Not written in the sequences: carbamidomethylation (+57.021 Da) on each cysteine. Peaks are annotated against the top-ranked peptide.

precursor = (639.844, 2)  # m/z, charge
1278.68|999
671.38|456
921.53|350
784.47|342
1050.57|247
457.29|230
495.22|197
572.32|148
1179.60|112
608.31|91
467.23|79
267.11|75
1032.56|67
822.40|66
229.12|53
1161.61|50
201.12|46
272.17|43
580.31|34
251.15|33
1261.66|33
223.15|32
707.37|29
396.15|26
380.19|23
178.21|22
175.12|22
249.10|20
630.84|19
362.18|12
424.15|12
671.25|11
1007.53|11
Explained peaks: y(1) +R 175.12, y(2) +P 272.17, y(4) +GK 457.29, y(5) +D 572.32, y(6) +V 671.38, y(7) +I 784.47, y(8) +H 921.53, y(9) +E 1050.57, y(10) +E 1179.60, b(2) +VE 229.12, b(4) +EH 495.22, b(5) +I 608.31, b(6) +V 707.37, b(7) +D 822.40, b(9) +GK 1007.53, y(9)-H2O 1032.56, y(10)-H2O 1161.61, a(2) 201.12, a(4) 467.23, a(5) 580.31, precursor-H2O 2+ 630.84, precursor 1278.68, internal-HI-CO 223.15, internal-EH-H2O 249.10, internal-HI 251.15, internal-EH 267.11, internal-EHI-H2O 362.18, internal-EHI 380.19, internal-EEH 396.15
Putative peptide: VEEHIVDGKPR, probability 99%
Elemental formula: C55H91N17O18
Calculated mass: 1277.6728 Da
Cleavages seen: 9 of 10
Taxon: Trichoplusia ni
Order not fixed by the main ion series: G8-K9

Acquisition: Species in the dataset: Spodoptera frugiperda and Trichoplusia ni. Sample conditions: strain: High Five; material: cells; extract: tryptic peptides, high pH reversed-phase prefractionated; method: MaxQuant Andromeda peak list, HCD FTMS. The digest was prepared with trypsin. Fragment peaks have been charge-reduced to 1+ wherever their charge could be determined.